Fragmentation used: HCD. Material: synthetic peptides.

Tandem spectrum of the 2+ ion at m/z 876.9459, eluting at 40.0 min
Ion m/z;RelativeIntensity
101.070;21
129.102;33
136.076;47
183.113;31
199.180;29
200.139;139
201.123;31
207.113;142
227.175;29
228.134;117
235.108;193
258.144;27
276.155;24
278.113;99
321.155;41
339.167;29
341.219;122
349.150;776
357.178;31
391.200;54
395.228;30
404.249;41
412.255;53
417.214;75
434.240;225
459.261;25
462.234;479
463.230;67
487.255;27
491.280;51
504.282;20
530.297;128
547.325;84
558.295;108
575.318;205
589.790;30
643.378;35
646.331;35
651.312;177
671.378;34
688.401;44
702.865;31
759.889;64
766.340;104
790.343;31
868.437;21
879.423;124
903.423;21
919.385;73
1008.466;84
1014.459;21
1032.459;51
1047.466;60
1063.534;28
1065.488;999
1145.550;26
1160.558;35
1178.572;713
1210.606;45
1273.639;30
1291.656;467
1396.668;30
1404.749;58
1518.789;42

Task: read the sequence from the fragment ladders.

Precursor record: m/z 876.9459 | charge 2+ | neutral mass 1751.877 Da.

y series from the C-terminal end, starting value H2O + H+ (19.018):
y2 276.155: +257.137 = possibly E + K, or R + T (order not shown)
y3 404.249: +128.094 = K
y4 491.280: +87.031 = S
y5 651.312: +160.032 = C(+57.02)
y6 766.340: +115.028 = D
y7 879.423: +113.083 = L/I
y8 1008.466: +129.043 = E
y9 1065.488: +57.022 = G
y10 1178.572: +113.084 = L/I
y11 1291.656: +113.084 = L/I
y12 1404.749: +113.093 = L/I
y13 1518.789: +114.040 = N
How far from the last y ion to MH+? 234.10 = possibly A + Y, or F + S, or H + P (order not shown)

b ladder, starting at 1.007 for a proton, read from the N-terminus:
b2 235.108: +234.101 = possibly A + Y, or F + S, or H + P (order not shown)
b3 349.150: +114.042 = N
b4 462.234: +113.084 = L/I
b5 575.318: +113.084 = L/I
b6 688.401: +113.083 = L/I

Sequence with mass gaps: {234.101}NLLLGELDC(+57.02)SK{257.137}. Mass does not tell L from I, so L stands for either.

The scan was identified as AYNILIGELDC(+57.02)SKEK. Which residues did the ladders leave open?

234.101 = AY (calculated 234.100)
257.137 = EK (calculated 257.138)
Peptide mass: 1751.876 Da (calculated).

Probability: 99%
Fragment annotation:
129.102	y1-H2O
136.076	imm(Y)
199.180	internal IL-CO
200.139	internal NI-CO
207.113	a2
227.175	internal IL
228.134	internal NI
235.108	b2
258.144	y2-H2O
276.155	y2
278.113	internal YN
321.155	a3
341.219	internal NIL
349.150	b3
391.200	internal YNI
404.249	y3
434.240	a4
462.234	b4
491.280	y4
504.282	internal YNIL
547.325	a5
558.295	b5-NH3
575.318	b5
589.790	y10++
646.331	y11++
651.312	y5
671.378	b6-NH3
688.401	b6
759.889	y13++
766.340	y6
868.437	precursor-NH3++
879.423	y7
1008.466	y8
1065.488	y9
1160.558	y10-H2O
1178.572	y10
1273.639	y11-H2O
1291.656	y11
1404.749	y12
1518.789	y13